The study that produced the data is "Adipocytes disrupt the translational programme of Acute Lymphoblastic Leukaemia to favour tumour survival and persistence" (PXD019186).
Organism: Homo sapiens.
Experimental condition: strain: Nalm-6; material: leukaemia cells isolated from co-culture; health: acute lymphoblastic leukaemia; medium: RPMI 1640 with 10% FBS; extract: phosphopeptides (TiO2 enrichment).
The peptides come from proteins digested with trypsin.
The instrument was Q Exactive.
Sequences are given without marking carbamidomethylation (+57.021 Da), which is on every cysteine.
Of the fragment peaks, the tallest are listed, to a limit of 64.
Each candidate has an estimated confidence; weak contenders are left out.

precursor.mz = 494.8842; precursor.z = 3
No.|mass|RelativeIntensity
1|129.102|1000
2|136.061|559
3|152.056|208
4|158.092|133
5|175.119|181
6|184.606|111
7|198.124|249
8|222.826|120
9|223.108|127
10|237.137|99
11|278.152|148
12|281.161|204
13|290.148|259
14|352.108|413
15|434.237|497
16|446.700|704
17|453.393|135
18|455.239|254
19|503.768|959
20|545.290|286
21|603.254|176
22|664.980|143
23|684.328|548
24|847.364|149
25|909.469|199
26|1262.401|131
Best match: S[+79.9663]KT[+79.9663]PPKSYSTAR (0.99)
Chemical formula: C57H97N17O25P2; Theoretical neutral mass: 1481.6317 Da; Precursor mass error: -0.6 ppm; Bonds covered: 5 of 11; Source protein: Serine/arginine-rich splicing factor 11 (SRSF11, Q05519); Taxon: Homo sapiens; Residues the ladder does not order: S1-T3, P5-K6, S7-Y8, S9-A11
Assignments: 158.092 = y1-NH3; 175.119 = y1; 198.124 = b2-H3PO4; 290.148 = y5-H2O++; 434.237 = y4; 455.239 = y8++; 503.768 = y9++; 545.290 = y10-H3PO4++; 684.328 = y6; 909.469 = y8